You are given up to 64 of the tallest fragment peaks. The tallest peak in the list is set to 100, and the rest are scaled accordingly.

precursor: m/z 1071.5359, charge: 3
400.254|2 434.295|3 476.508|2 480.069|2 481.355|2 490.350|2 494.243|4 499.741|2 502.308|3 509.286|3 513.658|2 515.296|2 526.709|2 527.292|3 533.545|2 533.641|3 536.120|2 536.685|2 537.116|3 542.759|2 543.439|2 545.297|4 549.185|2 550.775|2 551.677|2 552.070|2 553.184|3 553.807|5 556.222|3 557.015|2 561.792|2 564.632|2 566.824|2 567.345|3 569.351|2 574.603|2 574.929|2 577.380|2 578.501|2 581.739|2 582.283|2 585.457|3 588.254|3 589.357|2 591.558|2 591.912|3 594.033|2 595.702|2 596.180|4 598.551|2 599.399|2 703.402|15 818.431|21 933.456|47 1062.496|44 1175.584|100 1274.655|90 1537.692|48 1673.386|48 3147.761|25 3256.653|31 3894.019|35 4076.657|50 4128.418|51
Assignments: 589.36 is y5 | 703.40 is y6 +N | 818.43 is y7 +D | 933.46 is y8 +D | 1062.50 is y9 +E | 1175.58 is y10 +L | 1274.66 is y11 +V | 545.30 is b6 | 527.29 is b6-H2O
Best candidate: LSSASVMQGAAEMLAYGTAVVLEDDNSILEK [high]
PTMs: none; Elemental formula: C137H226N34O50S2; Monoisotopic mass: 3211.5628 Da; Error: +7.2 ppm; Share of listed intensity explained: 45%; Bonds covered: 8 of 30; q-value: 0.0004; Species: Clostridioides difficile; Measured neutral mass: 3211.586 Da; Order not shown by the fragments: L1-V6, M7-V20, S27-K31

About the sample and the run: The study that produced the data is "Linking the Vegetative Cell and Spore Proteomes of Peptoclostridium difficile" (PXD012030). The sample under study is from Clostridioides difficile 630. The study compares the proteomes of Peptoclostridium difficile vegetative cells and spores. 15N-labelled vegetative cells are mixed with unlabelled spores for relative quantification of proteins shared or specific to each cell form. Sample conditions: strain: 630; method: 15N metabolic labelling; ZIC-HILIC fractionation; nanoLC FT-ICR MS/MS. Proteolysis was carried out with trypsin.